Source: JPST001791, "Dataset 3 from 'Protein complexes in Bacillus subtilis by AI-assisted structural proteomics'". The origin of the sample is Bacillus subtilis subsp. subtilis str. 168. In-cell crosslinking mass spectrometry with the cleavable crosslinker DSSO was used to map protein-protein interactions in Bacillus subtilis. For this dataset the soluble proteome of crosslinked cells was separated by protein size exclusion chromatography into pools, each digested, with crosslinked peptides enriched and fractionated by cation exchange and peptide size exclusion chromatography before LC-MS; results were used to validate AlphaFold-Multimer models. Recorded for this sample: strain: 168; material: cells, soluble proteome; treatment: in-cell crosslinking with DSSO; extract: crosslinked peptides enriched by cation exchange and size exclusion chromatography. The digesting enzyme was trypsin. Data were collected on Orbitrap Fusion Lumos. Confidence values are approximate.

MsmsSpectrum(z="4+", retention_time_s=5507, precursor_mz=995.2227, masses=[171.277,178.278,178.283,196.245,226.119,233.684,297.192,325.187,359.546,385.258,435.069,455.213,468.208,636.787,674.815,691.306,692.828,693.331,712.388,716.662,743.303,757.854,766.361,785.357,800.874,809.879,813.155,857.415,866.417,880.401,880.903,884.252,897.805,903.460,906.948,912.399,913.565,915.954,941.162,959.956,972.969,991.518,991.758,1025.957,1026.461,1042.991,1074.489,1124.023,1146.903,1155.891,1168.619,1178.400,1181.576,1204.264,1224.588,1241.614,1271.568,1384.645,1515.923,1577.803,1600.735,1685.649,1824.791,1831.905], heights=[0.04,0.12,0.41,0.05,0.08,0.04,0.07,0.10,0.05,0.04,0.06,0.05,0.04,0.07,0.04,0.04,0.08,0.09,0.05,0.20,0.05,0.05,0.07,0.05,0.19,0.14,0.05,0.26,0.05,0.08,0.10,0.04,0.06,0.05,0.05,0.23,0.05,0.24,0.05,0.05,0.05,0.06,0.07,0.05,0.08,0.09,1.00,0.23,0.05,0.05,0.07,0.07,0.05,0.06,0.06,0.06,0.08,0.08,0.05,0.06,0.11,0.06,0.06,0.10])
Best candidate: DSNAVYQHGIDALFSIVPGAVPLEDAFEHAAEYM[+15.9949]ER
Confidence: fairly high
Formula: C177H261N45O58S
Monoisotopic mass: 3976.8578 Da
Precursor error: +1.0 ppm
Backbone bonds with an ion: 9 of 35
Protein: Glycerate kinase (glxK, P42100)
Species: Bacillus subtilis
Fragment assignments:
  226.119 int PGA
  325.187 int VPGA
  455.213 int PLED
  692.828 b13²⁺
  693.331 b13²⁺ isotope
  716.662 y19³⁺
  743.303 y5
  757.854 b14-NH3²⁺
  766.361 b14²⁺
  800.874 b15-H2O²⁺
  809.879 b15²⁺
  857.415 b16-H2O²⁺
  866.417 b16²⁺
  880.401 y15-CH4SO²⁺
  880.903 y15-CH4SO²⁺ isotope
  906.948 b17-H2O²⁺
  912.399 y15²⁺
  915.954 b17²⁺
  1025.957 y18²⁺
  1026.461 y18²⁺ isotope
  1074.489 y19²⁺
  1124.023 y20²⁺
  1271.568 b12
  1384.645 b13
  1600.735 b15-H2O